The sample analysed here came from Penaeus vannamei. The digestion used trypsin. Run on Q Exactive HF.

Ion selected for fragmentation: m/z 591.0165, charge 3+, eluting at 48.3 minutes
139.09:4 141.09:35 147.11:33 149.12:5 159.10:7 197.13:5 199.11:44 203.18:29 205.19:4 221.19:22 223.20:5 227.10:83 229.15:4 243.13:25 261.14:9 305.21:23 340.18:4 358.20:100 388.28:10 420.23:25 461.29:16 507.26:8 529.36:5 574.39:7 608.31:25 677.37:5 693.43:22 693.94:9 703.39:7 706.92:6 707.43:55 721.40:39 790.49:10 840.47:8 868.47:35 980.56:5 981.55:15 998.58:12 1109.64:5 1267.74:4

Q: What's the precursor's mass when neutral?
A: 1770.028 Da, the result of (m/z minus 1.00728) times 3.

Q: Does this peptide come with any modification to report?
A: Yes, it is modified: an iTRAQ 8-plex tag on the N-terminus and an iTRAQ 8-plex tag on K7.

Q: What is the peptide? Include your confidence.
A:
* (itraq8)-DSTLFIK(itraq8)PEL: firm

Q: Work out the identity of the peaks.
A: PE-CO internal at 199.11; PE internal at 227.10; y2-H2O at 243.13; y2 at 261.14; y3-H2O at 340.18; y3 at 358.20; b1 at 420.23; b2 at 507.26; b3 at 608.31; b4-H2O at 703.39; b7²⁺ at 707.43; b4 at 721.40; y4 at 790.49; a5 at 840.47; b5 at 868.47; b6 at 981.55

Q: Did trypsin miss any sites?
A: None were missed.

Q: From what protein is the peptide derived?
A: Beta-1,3-glucan binding protein (C7M84_006199, A0A423TFV7), residues 103 to 112 (other genes whose proteins hold it: 2).

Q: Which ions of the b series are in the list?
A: b1, b2, b3, b4, b5, b6 and b7.

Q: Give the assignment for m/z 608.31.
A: m/z: 608.31 | Ion: b3 | Description: the first 3 residues (DST), charge 1+